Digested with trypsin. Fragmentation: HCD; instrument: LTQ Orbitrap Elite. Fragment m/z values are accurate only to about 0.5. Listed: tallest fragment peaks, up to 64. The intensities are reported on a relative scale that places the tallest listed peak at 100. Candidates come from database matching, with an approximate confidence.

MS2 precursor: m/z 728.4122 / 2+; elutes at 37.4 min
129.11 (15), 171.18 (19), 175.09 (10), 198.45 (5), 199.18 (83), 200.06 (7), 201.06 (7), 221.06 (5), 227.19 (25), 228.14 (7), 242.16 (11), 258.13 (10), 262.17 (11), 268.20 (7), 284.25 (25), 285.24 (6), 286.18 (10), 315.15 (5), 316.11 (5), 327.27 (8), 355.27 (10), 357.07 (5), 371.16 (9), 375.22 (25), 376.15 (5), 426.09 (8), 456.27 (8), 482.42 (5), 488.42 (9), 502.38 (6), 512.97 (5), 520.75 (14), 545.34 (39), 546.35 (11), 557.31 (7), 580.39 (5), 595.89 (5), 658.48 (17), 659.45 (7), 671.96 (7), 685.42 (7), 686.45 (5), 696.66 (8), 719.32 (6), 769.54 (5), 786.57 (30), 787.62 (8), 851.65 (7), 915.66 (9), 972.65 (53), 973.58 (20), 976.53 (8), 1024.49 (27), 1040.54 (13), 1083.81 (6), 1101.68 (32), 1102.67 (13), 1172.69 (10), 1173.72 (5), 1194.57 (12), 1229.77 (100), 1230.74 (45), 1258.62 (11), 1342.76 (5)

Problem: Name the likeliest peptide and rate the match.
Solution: LIGAEGEQLGIISR (very strong)

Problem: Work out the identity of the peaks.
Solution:
175.09,y1
262.17,y2
375.22,y3
488.42,y4
545.34,y5
658.48,y6
786.57,y7
915.66,y8
972.65,y9
1101.68,y10
1172.69,y11
1229.77,y12
1342.76,y13
671.96,y13^2
227.19,b2
284.25,b3
355.27,b4
1194.57,b12
769.54,y7-NH3
199.18,a2
327.27,a4
456.27,a5
376.15,y3 iso1
546.35,y5 iso1
659.45,y6 iso1
787.62,y7 iso1
973.58,y9 iso1
1102.67,y10 iso1
1173.72,y11 iso1
1230.74,y12 iso1

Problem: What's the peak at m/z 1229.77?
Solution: The peak at m/z 1229.77 is the ion y12, which here means the last 12 residues (GAEGEQLGIISR), charge 1+.